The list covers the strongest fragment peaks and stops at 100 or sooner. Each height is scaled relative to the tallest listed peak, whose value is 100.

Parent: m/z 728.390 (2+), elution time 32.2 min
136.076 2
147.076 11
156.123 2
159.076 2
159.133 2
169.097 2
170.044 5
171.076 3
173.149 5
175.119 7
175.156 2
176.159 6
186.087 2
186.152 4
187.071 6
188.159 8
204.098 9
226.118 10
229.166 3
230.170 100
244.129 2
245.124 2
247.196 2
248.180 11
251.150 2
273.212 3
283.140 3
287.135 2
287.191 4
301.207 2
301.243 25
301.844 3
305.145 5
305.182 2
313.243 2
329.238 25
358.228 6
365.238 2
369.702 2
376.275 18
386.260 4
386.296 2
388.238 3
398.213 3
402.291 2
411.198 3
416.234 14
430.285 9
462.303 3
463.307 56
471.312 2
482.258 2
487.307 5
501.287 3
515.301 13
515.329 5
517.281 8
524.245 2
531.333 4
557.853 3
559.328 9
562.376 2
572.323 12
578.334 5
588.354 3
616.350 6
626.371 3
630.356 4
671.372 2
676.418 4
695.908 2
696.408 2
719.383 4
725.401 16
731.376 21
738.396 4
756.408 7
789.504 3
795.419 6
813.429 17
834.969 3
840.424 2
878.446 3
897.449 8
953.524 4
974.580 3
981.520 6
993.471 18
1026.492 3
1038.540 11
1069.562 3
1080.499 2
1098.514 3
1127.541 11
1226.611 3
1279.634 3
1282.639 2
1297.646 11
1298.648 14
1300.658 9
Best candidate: [TMT6plex]-GEVGPSGPAGLTGQ
Certainty: very likely
Not ruled out: none
Modified residues: a TMT 6/10/11-plex tag on the N-terminus | Elemental formula: C59[13C]4H103N16[15N]O22 | Theoretical neutral mass: 1454.7568 Da | Bonds covered: 11 of 13 | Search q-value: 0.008 | Measured neutral mass: 1454.765 Da | Order not fixed by the main ion series: P5-S6, P8-A9
Ion assignments: y1 (147.076); y2-H2O (186.087); y2-NH3 (187.071); y2 (204.098); cleaved tag (230.170); y3-H2O (287.135); b1 (287.191); y3 (305.145); a2 (388.238); b2 (416.234); a3 (487.307); b3 (515.301); b4 (572.323); precursor-H2O++ (719.383); b6-H2O (738.396); b6 (756.408); b7-H2O (795.419); b7 (813.429); a9 (953.524); b9 (981.520); b10 (1038.540)

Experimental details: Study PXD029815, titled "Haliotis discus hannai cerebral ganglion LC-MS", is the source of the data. Organism(s): Haliotis discus hannai. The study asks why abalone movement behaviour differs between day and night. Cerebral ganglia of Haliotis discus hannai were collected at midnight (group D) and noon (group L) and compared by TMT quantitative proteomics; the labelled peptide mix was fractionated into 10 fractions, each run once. Sample details: run type: fraction series; material: cerebral ganglion; time of day: 00:00 (group D) and 12:00 (group L) mixed in TMT set. Peptides were generated by digestion with trypsin. The peptide ions were fragmented by HCD; the mass spectrometer was LTQ FT.